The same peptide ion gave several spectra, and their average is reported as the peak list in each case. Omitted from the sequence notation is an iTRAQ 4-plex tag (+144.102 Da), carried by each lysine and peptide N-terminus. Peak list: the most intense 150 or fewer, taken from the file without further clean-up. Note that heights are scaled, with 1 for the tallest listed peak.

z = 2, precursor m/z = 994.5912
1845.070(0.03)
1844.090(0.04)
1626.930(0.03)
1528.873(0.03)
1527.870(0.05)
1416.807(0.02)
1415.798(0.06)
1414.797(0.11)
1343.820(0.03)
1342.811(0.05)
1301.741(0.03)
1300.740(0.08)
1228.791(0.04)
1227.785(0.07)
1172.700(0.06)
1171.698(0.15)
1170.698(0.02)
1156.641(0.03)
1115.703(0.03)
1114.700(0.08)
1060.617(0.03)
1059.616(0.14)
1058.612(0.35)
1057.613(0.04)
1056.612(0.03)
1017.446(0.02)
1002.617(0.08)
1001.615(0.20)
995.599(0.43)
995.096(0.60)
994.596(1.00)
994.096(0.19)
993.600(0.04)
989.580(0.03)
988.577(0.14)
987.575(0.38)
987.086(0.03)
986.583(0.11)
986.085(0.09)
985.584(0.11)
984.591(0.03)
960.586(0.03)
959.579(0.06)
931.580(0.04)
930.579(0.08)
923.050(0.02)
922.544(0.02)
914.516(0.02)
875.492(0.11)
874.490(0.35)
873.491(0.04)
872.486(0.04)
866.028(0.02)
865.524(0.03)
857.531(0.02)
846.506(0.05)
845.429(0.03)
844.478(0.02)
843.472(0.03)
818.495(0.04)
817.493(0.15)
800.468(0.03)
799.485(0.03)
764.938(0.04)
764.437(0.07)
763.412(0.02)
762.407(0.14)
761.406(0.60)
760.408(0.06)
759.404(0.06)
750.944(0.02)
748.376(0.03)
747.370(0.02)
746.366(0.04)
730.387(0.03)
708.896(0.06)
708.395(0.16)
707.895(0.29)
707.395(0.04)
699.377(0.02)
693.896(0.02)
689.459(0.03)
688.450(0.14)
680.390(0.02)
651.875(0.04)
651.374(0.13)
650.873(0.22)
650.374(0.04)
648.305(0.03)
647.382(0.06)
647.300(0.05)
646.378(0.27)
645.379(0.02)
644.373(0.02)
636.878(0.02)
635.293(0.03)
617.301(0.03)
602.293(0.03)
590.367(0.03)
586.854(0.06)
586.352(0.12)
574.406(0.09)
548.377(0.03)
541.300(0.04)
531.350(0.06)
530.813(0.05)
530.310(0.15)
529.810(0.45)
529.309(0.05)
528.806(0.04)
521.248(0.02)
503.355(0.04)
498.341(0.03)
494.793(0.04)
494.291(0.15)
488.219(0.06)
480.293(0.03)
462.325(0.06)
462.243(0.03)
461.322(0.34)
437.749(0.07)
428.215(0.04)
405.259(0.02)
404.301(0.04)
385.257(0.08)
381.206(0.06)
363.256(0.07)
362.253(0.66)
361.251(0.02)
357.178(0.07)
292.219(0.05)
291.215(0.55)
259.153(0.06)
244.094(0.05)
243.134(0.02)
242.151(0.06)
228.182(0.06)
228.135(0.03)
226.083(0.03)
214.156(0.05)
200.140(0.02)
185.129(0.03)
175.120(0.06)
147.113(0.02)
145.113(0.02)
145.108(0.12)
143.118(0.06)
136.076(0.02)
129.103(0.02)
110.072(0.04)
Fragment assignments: y1 = 291.215, y2 = 362.253, y3 = 461.322, y4 = 574.406, y5 = 688.450, y6 = 817.493, y7 = 930.579, y8 = 1001.615, y9 = 1114.700, y10 = 1227.785, y11 = 1342.811, y13++ = 865.524, b1 = 259.153, b2 = 531.350, b3 = 646.378, b4 = 761.406, b5 = 874.490, b6 = 987.575, b7 = 1058.612, b7++ = 529.810, b8 = 1171.698, b8++ = 586.352, b9 = 1300.740, b9++ = 650.873, b10++ = 707.895, b11 = 1527.870, b11++ = 764.437, b12 = 1626.930, y6-H2O = 799.485, y6-NH3 = 800.468, y8-NH3 = 984.591, b10-NH3++ = 699.377, a2 = 503.355, a5 = 846.506, a6 = 959.579, p-H2O++ = 985.584, p++ = 994.596, int. IA = 185.129, int. NI-CO = 200.140, int. EN-H2O = 226.083, int. NI = 228.135, int. IE = 243.134, int. EN = 244.094, int. IEN = 357.178, int. AIEN = 428.215, intact tag = 145.108, y1 isotope = 292.219, y2 isotope = 363.256, y3 isotope = 462.325, b7++ isotope = 530.310, b7++ 2nd isotope = 530.813, b8++ isotope = 586.854, b3 isotope = 647.382, b9++ isotope = 651.374, b9++ 2nd isotope = 651.875, y5 isotope = 689.459, b10++ isotope = 708.395, b10++ 2nd isotope = 708.896, b4 isotope = 762.407, b4 2nd isotope = 763.412, b11++ isotope = 764.938, y6 isotope = 818.495, y13++ isotope = 866.028, b5 isotope = 875.492, y7 isotope = 931.580, a6 isotope = 960.586, p-H2O++ isotope = 986.085, p-H2O++ 2nd isotope = 986.583, p-H2O++ 3rd isotope = 987.086, b6 isotope = 988.577, b6 2nd isotope = 989.580, p++ isotope = 995.096, p++ 2nd isotope = 995.599, y8 isotope = 1002.617, b7 isotope = 1059.616, b7 2nd isotope = 1060.617, y9 isotope = 1115.703, b8 isotope = 1172.700, y10 isotope = 1228.791, b9 isotope = 1301.741, y11 isotope = 1343.820, b11 isotope = 1528.873
Call: NKDDLIAIENIVAK
Chance of being right: 0.99
PTMs: only the fixed ones | Molecular formula: C80[13C]9H154N21[15N]3O26 | Cleavages seen: 13 of 13 | Residues the ladder does not order: none

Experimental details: The sample is from Plasmodium falciparum. Ion dissociation was performed by HCD.